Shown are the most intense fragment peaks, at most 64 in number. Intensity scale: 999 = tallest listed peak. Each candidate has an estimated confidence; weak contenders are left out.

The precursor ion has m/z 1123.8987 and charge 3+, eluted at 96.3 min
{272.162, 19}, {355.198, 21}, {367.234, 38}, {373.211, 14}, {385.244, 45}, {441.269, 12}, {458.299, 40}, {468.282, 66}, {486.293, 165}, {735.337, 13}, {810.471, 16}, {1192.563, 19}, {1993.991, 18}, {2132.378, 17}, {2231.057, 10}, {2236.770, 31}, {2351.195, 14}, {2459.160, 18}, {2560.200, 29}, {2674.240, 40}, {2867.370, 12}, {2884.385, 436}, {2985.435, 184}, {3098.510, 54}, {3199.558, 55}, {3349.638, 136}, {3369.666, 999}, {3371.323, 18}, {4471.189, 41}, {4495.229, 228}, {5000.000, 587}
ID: GLTITPINTDLDTMEAAHVLATAADVTMAADAR
Match probability: 90%
Theoretical neutral mass: 3368.6592 Da; Bond coverage: 10 of 32; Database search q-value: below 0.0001; Neutral mass: 3368.674 Da
Ions assigned: 1192.563 (y12), 2231.057 (y22), 2459.160 (y24 +DL), 2560.200 (y25 +T), 2674.240 (y26 +N), 2884.385 (y28 +PI), 2985.435 (y29 +T), 3098.510 (y30 +I), 3199.558 (y31 +T), 272.162 (b3 +GLT), 385.244 (b4 +I), 486.293 (b5 +T), 810.471 (b8 +PIN), 1993.991 (b19), 367.234 (b4-H2O), 468.282 (b5-H2O), 458.299 (a5), 3369.666 (precursor)

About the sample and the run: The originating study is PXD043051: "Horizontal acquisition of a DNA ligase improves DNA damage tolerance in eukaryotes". Sample species: Adineta vaga. Sample conditions: material: whole animal soluble protein extract. The digesting enzyme was trypsin. What were the spectra measured on? timsTOF Pro.